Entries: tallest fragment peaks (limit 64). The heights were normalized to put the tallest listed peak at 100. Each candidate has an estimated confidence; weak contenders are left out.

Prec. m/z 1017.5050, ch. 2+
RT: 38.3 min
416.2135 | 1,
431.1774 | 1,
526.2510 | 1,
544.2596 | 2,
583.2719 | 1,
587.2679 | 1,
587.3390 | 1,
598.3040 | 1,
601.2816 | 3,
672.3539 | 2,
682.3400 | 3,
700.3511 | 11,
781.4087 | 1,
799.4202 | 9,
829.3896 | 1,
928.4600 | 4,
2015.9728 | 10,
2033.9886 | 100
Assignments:
- b(4), 416.2135
- prec, 2033.9886
Sequence: ETGKPMWEALTEADSVAAK, probability 60%
Precursor neutral mass: 2032.995 Da

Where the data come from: Origin (species): Caulobacter vibrioides NA1000. The sample: strain: NA1000; material: whole cells. Protease used: trypsin. Acquired on timsTOF Pro.